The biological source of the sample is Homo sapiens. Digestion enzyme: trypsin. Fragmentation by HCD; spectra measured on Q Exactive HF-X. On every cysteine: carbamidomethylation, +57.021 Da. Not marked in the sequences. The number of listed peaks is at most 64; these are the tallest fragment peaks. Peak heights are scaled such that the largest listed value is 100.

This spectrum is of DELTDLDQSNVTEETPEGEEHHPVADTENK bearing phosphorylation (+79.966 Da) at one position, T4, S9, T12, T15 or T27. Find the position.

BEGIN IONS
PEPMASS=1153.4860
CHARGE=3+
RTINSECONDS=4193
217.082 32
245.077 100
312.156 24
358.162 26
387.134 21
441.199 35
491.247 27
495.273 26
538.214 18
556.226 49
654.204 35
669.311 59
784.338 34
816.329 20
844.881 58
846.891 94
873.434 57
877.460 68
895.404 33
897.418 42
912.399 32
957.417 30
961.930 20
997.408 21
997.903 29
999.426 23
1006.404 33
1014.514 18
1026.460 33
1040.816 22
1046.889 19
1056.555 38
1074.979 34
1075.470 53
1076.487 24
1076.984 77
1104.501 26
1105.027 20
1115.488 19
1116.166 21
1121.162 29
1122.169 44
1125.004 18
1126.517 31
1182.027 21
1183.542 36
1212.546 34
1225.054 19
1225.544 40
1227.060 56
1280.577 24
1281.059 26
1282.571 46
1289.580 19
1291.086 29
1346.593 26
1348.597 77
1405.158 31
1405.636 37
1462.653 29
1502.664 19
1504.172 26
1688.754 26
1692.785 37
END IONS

With the modification at T4, the peptide reads DELT(ph)DLDQSNVTEETPEGEEHHPVADTENK. What is seen for b5 at 654.204, y22^2 at 1225.054 and y24^2 at 1346.593 fits T4 and does not fit S9. The evidence from b5 at 654.204, y19^2 at 1074.979 and y24^2 at 1346.593 fits T4 and not T12. For b5 at 654.204, y16^2 at 895.404 and y19^2 at 1074.979, T4 gives a match and placement on T15 gives none.

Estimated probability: 0.99
Peak annotations:
| m/z | ion |
|---|---|
| 245.077 | b2 |
| 669.311 | b6-98 |
| 844.881 | y15^2 |
| 873.434 | y8 |
| 556.226 | b5-98 |
| 1405.636 | y12 |
| 654.204 | b5 |
| 441.199 | b4-98 |
| 784.338 | b7-98 |
| 1074.979 | y19^2 |
| 1212.546 | b11-98 |
| 895.404 | y16^2 |
| 217.082 | a2 |
| 912.399 | b8-98 |
| 1462.653 | y13 |
| 491.247 | y4 |
| 358.162 | b3 |
| 1688.754 | y15 |
| 1346.593 | y24^2 |
| 999.426 | b9-98 |
| 1225.054 | y22^2 |